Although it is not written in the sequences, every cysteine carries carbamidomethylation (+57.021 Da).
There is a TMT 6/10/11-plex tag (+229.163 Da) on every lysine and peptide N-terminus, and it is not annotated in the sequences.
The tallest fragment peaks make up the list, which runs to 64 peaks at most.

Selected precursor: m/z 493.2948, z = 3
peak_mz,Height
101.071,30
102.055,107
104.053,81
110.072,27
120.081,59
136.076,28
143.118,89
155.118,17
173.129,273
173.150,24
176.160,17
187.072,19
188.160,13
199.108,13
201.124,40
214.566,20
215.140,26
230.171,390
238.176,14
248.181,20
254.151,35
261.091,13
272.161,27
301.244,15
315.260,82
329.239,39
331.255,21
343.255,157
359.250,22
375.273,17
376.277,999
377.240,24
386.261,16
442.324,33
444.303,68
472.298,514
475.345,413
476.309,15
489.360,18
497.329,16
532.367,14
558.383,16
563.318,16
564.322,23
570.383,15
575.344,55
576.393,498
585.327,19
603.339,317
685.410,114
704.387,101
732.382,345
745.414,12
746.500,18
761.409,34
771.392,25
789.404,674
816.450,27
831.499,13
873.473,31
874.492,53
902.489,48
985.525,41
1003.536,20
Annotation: 376.277 [y1 +K]; 475.345 [y2 +V]; 238.176 [y2++]; 576.393 [y3 +T]; 746.500 [y5 +GI]; 343.255 [b1 +L]; 472.298 [b2 +E]; 603.339 [b3 +M]; 732.382 [b4 +E]; 789.404 [b5 +G]; 902.489 [b6 +I]; 1003.536 [b7 +T]; 359.250 [y1-NH3]; 558.383 [y3-H2O]; 585.327 [b3-H2O]; 771.392 [b5-H2O]; 985.525 [b7-H2O]; 315.260 [a1]; 444.303 [a2]; 575.344 [a3]; 704.387 [a4]; 761.409 [a5]; 874.492 [a6]; 173.129 [int(TV-CO)]; 187.072 [int(EG)]; 201.124 [int(TV)]; 215.140 [int(IT)]; 254.151 [int(GIT-H2O)]; 261.091 [int(EM)]; 272.161 [int(GIT)]; 102.055 [imm. E]; 104.053 [imm. M]; 230.171 [cleaved tag]
Candidate: LEMEGITVK - very strong
Modified residues: only the fixed ones | Precursor mass error: -0.1 ppm | Source protein: Probable ATP-dependent RNA helicase DDX46 (DDX46, Q7L014) | Protein's organism: Homo sapiens | Measured neutral mass: 1476.863 Da | Residues the ladder does not order: none

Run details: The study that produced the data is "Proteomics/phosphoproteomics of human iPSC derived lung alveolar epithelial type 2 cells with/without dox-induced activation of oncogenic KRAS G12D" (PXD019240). The sample was taken from Homo sapiens. The sample: strain: iPSC line with NKX2-1 GFP and SFTPC tdTomato reporters; material: iPSC-derived alveolar epithelial type 2 cells; genotype: doxycycline-inducible KRAS G12D in AAVS1; extract: whole proteome; tmt mix: doxycycline vs vehicle. Enzyme used for proteolysis: trypsin. Acquisition was done on Q Exactive HF-X. The software merged each recognised isotope cluster into one peak at charge 1.